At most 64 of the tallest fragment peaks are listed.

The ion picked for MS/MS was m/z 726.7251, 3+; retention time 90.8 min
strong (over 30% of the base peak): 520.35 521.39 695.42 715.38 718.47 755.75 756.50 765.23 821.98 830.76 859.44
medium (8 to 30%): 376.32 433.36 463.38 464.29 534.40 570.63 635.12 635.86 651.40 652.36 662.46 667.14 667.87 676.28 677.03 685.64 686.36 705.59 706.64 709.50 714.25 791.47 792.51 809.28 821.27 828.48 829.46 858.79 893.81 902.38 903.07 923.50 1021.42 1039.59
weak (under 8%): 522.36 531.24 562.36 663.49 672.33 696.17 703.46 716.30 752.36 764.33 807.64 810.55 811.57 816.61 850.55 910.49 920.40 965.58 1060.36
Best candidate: [+229.1629]-HGFSGIPITETGTMGSK[+229.1629]
How sure: 99%
Modifications: a TMT 6/10/11-plex tag on the N-terminus and a TMT 6/10/11-plex tag on K17; Molecular formula: C90[13C]8H158N22[15N]2O29S; Theoretical neutral mass: 2177.1556 Da; Precursor error: -1.0 ppm; Share of listed intensity explained: 30%; Protein: Inosine-5'-monophosphate dehydrogenase 1 (IMPDH1, P20839); Precursor neutral mass: 2177.153 Da; Residues the ladder does not order: H1-G5, P7-T9
Explained peaks: 376.32 [y1], 520.35 [y3], 651.40 [y4], 752.36 [y5], 910.49 [y7], 1039.59 [y8], 715.38 [b5], 828.48 [b6], 635.12 [b10++], 685.64 [b11++], 858.79 [b15++], 791.47 [y6-H2O], 810.55 [b6-H2O], 463.38 [y2 or b7++], 570.63 [b9++ or y9++], 521.39 [y3 isotope], 716.30 [b5 isotope]

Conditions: Source organism: Homo sapiens. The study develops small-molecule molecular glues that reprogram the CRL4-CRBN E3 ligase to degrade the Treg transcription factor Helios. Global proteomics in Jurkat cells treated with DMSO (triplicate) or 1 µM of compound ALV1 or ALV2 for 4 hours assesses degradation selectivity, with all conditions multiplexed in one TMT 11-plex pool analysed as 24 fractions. Sample conditions: run type: fraction series; strain: Jurkat; material: cells; health: T-cell acute lymphoblastic leukemia cell line; time: 4 hours; tmt channels: vehicle (DMSO) x3, ALV1 1 µM, ALV2 1 µM; fraction: 11. Digestion of the proteins employed trypsin. The mass spectrometer used was Orbitrap Fusion Lumos, with CID as the fragmentation method. Fragment m/z values are accurate only to about 0.5.